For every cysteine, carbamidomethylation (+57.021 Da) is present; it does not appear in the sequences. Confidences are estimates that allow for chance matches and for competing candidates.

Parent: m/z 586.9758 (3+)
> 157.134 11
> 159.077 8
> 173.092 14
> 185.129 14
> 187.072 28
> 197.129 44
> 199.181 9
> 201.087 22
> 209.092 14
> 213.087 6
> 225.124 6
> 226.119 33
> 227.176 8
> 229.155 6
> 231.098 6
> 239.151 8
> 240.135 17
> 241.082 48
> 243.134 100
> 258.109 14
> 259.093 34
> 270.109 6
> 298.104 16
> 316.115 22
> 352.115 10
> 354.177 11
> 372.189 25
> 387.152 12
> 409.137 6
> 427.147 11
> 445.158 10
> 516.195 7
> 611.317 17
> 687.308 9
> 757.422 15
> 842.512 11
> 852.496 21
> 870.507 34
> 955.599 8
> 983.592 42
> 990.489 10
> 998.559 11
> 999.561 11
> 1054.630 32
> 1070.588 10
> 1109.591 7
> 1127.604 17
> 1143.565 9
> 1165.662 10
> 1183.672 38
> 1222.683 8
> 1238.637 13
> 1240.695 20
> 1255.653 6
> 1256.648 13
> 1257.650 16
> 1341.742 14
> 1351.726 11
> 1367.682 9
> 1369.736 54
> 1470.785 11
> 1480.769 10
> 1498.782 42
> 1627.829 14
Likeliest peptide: DKQKEKIIAEGEEEL (99%)
Modifications: none | Intensity explained: 75% | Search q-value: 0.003 | Source protein: 26S rRNA (cytosine-C(5))-methyltransferase nsun-1 (nsun-1, Q9TYV5) | Protein positions: 114-128 | Organism: Caenorhabditis elegans | Residues whose order the peaks leave open: D1-Q3, K4-K6
Interpreted peaks:
157.13: int IA-CO
159.08: int EG-CO
173.09: int AE-CO
185.13: int IA
187.07: int EG
199.18: int II-CO
201.09: int AE
226.12: b2-H2O
227.18: int II
231.10: int EE-CO
241.08: int EE-H2O
243.13: y2-H2O
258.11: int AEG
259.09: int EE
298.10: int EGE-H2O
316.12: int EGE
354.18: b3-H2O
372.19: b3
387.15: int AEGE
445.16: int EGEE
611.32: b5-H2O
757.42: b6
842.51: a7
852.50: b7-H2O
870.51: b7
955.60: a8
983.59: b8
1054.63: b9
1165.66: b10-H2O
1183.67: b10
1222.68: b11-H2O
1240.70: b11
1341.74: a12
1351.73: b12-H2O
1369.74: b12
1470.79: a13
1480.77: b13-H2O
1498.78: b13
1627.83: b14

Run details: Source organism: Caenorhabditis elegans. Experimental condition: strain: syp-4::ha(ie29); gfp::cosa-1(meIs8); genotype: HA-tagged SYP-4, GFP-tagged COSA-1; material: meiotic nuclei from germline; time: young adult (48 hours after L1); medium: peptone-enriched nematode growth medium with E. coli OP50; treatment: bait: anti-HA antibody (SYP-4::HA); extract: anti-HA immunoprecipitation, in-gel digestion. Cleaved with chymotrypsin.